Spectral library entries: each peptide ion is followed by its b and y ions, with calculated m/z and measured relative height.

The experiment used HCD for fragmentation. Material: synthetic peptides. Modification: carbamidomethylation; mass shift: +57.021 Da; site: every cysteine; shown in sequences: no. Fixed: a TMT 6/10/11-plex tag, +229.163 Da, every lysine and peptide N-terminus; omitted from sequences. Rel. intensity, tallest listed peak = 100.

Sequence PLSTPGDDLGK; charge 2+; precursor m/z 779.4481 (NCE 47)
(327.223,20) <b1>
(376.276,48) <y1>
(433.297,64) <y2>
(440.307,100) <b2>
(527.339,87) <b3>
(546.381,61) <y3>
(628.387,15) <b4>
(661.408,21) <y4>
(833.457,5) <y6>
(897.488,3) <b7>
(930.509,25) <y7>
(1012.515,5) <b8>
(1031.557,2) <y8>

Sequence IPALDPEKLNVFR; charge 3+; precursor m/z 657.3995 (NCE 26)
(175.119,1) <y1>
(343.254,11) <b1>
(503.324,2) <y6 2+>
(616.372,100) <y8 2+>
(739.455,39) <b5>
(814.472,19) <y12 2+>
(825.006,1) <b11 2+>
(898.540,2) <b12 2+>

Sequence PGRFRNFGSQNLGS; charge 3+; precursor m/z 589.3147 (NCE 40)
(106.050,18) <y1>
(163.071,14) <y2>
(270.676,3) <b3 2+>
(384.244,2) <b2>
(422.261,5) <b5 2+>
(479.283,5) <b6 2+>
(540.346,2) <b3>
(552.817,3) <b7 2+>
(581.328,5) <b8 2+>
(624.844,26) <b9 2+>
(688.873,41) <b10 2+>
(745.894,100) <b11 2+>

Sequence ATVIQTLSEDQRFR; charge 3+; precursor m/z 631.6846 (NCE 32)
(175.119,14) <y1>
(303.677,100) <y4 2+>
(361.191,14) <y5 2+>
(501.323,21) <b3>
(614.407,21) <b4>
(742.466,7) <b5>

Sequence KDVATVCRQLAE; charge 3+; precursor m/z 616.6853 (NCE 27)
(148.060,15) <y1>
(219.098,9) <y2>
(294.218,9) <b1 2+>
(351.731,100) <b2 2+>
(401.265,29) <b3 2+>
(436.784,20) <b4 2+>
(487.308,10) <b5 2+>
(536.842,14) <b6 2+>
(694.908,4) <b8 2+>
(758.937,5) <b9 2+>
(776.372,10) <y6>
(815.479,9) <b10 2+>
(850.998,8) <b11 2+>
(976.488,10) <y8>
(1047.525,15) <y9>
(1146.594,28) <y10>

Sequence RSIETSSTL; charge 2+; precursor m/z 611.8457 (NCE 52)
(132.102,87) <y1>
(233.150,58) <y2>
(358.219,100) <b4 2+>
(386.271,47) <b1>
(408.742,25) <b5 2+>
(452.258,12) <b6 2+>
(473.303,29) <b2>
(495.775,3) <b7 2+>
(586.387,14) <b3>
(715.430,31) <b4>
(816.478,6) <b5>
(903.510,4) <b6>